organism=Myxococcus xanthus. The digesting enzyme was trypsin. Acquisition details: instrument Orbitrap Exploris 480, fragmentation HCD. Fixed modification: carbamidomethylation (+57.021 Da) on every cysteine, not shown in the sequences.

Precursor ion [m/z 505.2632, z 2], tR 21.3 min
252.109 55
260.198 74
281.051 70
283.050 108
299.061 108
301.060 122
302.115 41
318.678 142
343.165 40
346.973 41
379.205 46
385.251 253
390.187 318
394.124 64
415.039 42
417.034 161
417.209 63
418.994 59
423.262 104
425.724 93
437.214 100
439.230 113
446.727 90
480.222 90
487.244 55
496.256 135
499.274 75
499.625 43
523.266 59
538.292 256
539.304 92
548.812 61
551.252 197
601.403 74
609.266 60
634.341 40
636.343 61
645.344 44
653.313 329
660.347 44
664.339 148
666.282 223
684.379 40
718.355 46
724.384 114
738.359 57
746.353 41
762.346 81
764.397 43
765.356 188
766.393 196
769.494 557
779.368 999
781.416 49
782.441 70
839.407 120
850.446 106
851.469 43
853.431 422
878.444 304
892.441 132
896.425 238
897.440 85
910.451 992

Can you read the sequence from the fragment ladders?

Neutral precursor mass: 1008.512 Da, from m/z 505.2632 at charge 2+.

For the y series, read from the C-terminus and start from water plus a proton (19.018):
y2 260.198: +241.180 = a gap that could be K + L/I
y3 423.262: +163.064 = Y
y4 538.292: +115.030 = D
y5 653.313: +115.021 = D
y6 766.393: +113.080 = L/I
y7 853.431: +87.038 = S
y8 910.451: +57.020 = G
Whole peptide (MH+) minus the last y ion: 99.07 = V

From these steps alone: VGSLDDY[241.180]. Any L could be I.

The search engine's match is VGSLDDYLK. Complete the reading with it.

241.180 Da is LK, whose residues add up to 241.179.
The whole peptide comes to 1008.513 Da, against 1008.512 measured.

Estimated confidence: 99%
Annotated peaks: y2 at 260.198 | y3 at 423.262 | y4 at 538.292 | y5 at 653.313 | y6 at 766.393 | y7 at 853.431 | y8 at 910.451 | y8-H2O at 892.441 | y8-H2O(2+) at 446.727 | precursor-H2O(2+) at 496.256 | int DDY at 394.124